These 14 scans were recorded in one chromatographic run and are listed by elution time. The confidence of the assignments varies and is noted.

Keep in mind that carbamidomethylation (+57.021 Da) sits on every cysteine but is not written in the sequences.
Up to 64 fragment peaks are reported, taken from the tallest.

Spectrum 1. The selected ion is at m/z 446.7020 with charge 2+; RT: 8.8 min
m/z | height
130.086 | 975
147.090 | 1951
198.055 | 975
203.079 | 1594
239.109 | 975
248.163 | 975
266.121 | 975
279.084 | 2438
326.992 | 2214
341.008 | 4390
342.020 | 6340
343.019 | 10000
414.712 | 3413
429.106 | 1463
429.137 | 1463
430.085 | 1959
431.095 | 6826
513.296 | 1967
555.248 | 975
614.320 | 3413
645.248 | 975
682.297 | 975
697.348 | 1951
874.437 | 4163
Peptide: M[+15.9949]MTHQTK, low, 55% or MM[+15.9949]THQTK, very low, 30% or something unlisted, very low, 15%
Measured neutral mass: 891.389 Da
Fragment annotation, taking the likeliest candidate: 248.163 -> y2, 614.320 -> y5, 279.084 -> b2, 645.248 -> b5, 130.086 -> y1-NH3, 682.297 -> b6-CH4SO

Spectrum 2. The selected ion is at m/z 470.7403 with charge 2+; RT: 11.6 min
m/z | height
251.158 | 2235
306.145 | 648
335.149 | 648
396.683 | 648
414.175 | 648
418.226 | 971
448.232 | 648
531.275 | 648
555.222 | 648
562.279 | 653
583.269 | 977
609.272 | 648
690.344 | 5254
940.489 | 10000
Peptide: LHQNICR, high, 99%
PTMs: only the fixed ones
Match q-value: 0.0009
Measured neutral mass: 939.466 Da
Fragment annotation: 335.149 -> y2, 448.232 -> y3, 562.279 -> y4, 690.344 -> y5

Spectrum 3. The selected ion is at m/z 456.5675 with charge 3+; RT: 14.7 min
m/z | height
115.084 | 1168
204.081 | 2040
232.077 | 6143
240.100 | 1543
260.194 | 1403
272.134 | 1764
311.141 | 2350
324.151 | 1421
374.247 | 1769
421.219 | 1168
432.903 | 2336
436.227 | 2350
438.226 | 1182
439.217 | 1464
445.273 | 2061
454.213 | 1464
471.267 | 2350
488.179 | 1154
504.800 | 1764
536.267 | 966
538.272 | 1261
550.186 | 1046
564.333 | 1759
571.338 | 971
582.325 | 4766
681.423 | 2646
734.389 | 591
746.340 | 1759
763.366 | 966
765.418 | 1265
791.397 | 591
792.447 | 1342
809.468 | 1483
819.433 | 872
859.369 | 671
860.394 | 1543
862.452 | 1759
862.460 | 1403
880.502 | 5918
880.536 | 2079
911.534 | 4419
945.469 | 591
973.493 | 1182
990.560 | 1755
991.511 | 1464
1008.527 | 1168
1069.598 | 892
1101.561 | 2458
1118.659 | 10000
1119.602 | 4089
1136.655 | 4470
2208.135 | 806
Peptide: ACQQAQVHANLK, high, 99%
PTMs: only the fixed ones
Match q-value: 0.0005
Measured neutral mass: 1366.681 Da
Fragment annotation: 260.194 -> y2, 445.273 -> y4, 582.325 -> y5, 809.468 -> y7, 880.502 -> y8, 232.077 -> b2, 792.447 -> y7-NH3, 1119.602 -> y10-NH3, 204.081 -> a2, 436.227 -> internal-AQVH

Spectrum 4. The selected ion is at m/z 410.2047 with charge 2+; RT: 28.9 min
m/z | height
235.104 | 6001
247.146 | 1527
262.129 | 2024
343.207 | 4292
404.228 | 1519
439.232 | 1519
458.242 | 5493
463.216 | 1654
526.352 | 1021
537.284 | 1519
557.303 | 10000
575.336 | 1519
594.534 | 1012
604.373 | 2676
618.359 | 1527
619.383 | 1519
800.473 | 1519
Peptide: DFVDAPR, high, 98%
PTMs: none
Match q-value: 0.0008
Measured neutral mass: 818.395 Da
Fragment annotation: 343.207 -> y3, 458.242 -> y4, 557.303 -> y5, 235.104 -> a2, 247.146 -> internal-FV

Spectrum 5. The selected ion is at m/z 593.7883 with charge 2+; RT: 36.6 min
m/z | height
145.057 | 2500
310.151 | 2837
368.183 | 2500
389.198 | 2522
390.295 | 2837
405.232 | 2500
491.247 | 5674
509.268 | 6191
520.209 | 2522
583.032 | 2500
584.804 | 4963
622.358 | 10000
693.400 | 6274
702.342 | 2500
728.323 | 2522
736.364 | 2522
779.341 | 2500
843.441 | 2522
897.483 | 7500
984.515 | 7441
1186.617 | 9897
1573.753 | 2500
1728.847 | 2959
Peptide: SDSGFAIQAYK, high, 99%
PTMs: none
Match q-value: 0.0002
Measured neutral mass: 1185.562 Da
Fragment annotation: 509.268 -> y4, 622.358 -> y5, 693.400 -> y6, 897.483 -> y8, 984.515 -> y9

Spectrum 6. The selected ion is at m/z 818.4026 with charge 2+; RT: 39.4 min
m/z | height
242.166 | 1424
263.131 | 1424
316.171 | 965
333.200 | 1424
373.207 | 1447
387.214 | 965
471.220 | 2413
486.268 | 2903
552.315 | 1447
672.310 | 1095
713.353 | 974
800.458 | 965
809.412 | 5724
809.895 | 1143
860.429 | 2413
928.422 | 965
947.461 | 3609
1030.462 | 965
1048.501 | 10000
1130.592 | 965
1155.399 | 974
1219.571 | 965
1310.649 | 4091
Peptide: EPVYVTSFCHQLR, fairly high, 90%
PTMs: only the fixed ones
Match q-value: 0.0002
Measured neutral mass: 1634.791 Da
Fragment annotation: 713.353 -> y5, 860.429 -> y6, 947.461 -> y7, 1048.501 -> y8, 1310.649 -> y10, 471.220 -> b4-H2O, 809.412 -> parent-H2O++, 809.895 -> parent-NH3++

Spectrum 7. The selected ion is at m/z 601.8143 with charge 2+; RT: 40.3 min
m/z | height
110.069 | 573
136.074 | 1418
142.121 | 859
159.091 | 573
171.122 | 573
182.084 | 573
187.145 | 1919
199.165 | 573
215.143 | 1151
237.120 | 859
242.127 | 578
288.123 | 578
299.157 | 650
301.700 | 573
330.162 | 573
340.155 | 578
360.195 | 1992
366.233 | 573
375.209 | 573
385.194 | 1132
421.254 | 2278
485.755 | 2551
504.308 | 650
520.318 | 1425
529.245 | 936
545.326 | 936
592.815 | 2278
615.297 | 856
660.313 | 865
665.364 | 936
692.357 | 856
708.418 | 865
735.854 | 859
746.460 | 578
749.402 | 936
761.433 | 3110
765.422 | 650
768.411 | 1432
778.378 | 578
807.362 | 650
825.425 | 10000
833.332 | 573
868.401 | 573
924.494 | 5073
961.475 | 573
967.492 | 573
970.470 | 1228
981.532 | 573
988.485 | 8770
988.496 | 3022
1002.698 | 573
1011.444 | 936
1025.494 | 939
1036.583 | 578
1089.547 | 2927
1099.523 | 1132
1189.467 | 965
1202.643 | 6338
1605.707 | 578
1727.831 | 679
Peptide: LTYGTM[+15.9949]VFVR, high, 99%
PTMs: oxidation on M6
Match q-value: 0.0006
Measured neutral mass: 1201.614 Da
Fragment annotation: 421.254 -> y3, 520.318 -> y4, 768.411 -> y6, 825.425 -> y7, 988.496 -> y8, 1089.547 -> y9, 215.143 -> b2, 761.433 -> y7-CH4SO, 924.494 -> y8-CH4SO, 970.470 -> y8-H2O, 360.195 -> b3-H2O, 187.145 -> a2, 592.815 -> parent-H2O++, 136.074 -> Imm-Y

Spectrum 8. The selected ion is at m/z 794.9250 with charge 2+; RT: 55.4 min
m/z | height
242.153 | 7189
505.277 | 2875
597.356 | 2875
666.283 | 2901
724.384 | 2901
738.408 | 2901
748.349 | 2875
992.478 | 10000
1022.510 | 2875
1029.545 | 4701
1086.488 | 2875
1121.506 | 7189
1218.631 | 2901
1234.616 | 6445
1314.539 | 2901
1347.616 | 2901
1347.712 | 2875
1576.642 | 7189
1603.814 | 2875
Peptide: LQLLEPFDKWDGK, fairly high, 90%
PTMs: none
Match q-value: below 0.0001
Measured neutral mass: 1587.835 Da
Fragment annotation: 748.349 -> y6, 992.478 -> y8, 1121.506 -> y9, 1234.616 -> y10, 1347.712 -> y11, 242.153 -> b2, 597.356 -> b5

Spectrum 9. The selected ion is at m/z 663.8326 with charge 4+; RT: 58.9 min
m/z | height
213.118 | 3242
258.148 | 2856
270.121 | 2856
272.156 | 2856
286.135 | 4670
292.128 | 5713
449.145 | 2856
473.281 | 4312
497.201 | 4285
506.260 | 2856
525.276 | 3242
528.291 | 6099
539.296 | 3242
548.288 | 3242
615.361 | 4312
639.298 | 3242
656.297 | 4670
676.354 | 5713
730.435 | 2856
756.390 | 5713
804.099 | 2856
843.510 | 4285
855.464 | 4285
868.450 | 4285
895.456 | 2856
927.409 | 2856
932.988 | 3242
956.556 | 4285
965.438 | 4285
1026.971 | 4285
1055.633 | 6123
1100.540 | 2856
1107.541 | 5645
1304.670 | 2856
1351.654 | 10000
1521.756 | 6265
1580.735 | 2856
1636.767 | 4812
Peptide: SGVSGIVGMEVDGLPFHDVHAEMIR, fairly high, 90%
PTMs: none
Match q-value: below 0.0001
Measured neutral mass: 2651.301 Da
Fragment annotation: 548.288 -> y4, 756.390 -> y6, 855.464 -> y7, 1107.541 -> y9, 1351.654 -> y11, 1521.756 -> y13, 1636.767 -> y14, 868.450 -> y15++, 1026.971 -> y18++

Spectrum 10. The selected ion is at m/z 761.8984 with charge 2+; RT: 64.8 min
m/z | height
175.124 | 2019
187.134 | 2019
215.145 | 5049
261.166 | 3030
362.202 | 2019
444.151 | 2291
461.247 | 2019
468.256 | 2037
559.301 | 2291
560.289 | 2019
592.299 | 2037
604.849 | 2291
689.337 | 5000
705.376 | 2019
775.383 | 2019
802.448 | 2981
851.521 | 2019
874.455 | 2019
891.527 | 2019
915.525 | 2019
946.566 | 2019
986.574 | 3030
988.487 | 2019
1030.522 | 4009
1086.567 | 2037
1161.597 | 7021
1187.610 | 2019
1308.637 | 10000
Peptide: TIFMDLIEVQSAR, fairly high, 90%
PTMs: none
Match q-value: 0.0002
Measured neutral mass: 1521.782 Da
Fragment annotation: 461.247 -> y4, 802.448 -> y7, 915.525 -> y8, 1161.597 -> y10, 1308.637 -> y11, 362.202 -> b3

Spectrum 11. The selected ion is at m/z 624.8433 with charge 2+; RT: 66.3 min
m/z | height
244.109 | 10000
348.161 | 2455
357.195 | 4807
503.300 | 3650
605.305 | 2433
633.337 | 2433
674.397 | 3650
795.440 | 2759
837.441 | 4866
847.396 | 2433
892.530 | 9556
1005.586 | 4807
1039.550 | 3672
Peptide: GWLPYLGMALK, fairly high, 90%
PTMs: none
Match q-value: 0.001
Measured neutral mass: 1247.672 Da
Fragment annotation: 795.440 -> y7, 1005.586 -> y9, 503.300 -> y9++, 244.109 -> b2, 357.195 -> b3

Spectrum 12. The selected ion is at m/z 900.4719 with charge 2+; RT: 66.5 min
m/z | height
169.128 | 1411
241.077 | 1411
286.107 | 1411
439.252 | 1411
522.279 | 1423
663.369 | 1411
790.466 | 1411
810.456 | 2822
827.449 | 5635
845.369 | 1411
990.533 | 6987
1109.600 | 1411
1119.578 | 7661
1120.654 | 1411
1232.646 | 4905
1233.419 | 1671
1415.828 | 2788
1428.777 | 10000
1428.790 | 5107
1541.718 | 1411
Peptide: EEIPVLEYPLQQWR, fairly high, 90%
PTMs: none
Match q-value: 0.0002
Measured neutral mass: 1798.929 Da
Fragment annotation: 827.449 -> y6, 990.533 -> y7, 1119.578 -> y8, 1232.646 -> y9, 1428.777 -> y11, 663.369 -> b6-H2O

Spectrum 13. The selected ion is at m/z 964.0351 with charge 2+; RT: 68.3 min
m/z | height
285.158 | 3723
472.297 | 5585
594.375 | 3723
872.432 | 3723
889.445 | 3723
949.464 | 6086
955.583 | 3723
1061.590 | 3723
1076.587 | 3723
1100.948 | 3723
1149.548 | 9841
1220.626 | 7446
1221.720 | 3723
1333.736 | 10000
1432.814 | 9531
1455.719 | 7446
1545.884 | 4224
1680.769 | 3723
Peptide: LPNGLVIASLENYAPLSR, fairly high, 90%
PTMs: none
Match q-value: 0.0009
Measured neutral mass: 1926.056 Da
Fragment annotation: 472.297 -> y4, 949.464 -> y8, 1220.626 -> y11, 1333.736 -> y12, 1432.814 -> y13, 1545.884 -> y14, 594.375 -> b6, 1221.720 -> b12, 285.158 -> internal-NGL

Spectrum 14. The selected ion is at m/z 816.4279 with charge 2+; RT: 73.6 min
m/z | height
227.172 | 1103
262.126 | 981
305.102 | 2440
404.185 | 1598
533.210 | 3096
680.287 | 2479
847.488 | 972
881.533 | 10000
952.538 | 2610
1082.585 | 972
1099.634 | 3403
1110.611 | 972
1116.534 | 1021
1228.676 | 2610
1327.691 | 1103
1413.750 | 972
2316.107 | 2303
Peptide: [+42.0106]-MMVEFAPLNTPLAR, fairly high, 90%
PTMs: acetylation on the N-terminus
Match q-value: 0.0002
Measured neutral mass: 1630.841 Da
Fragment annotation: 881.533 -> y8, 1099.634 -> y10, 1228.676 -> y11, 305.102 -> b2, 533.210 -> b4, 680.287 -> b5

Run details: Biological source: Mus musculus. For digestion, trypsin was used. Measurements were performed with TripleTOF 5600 as the instrument.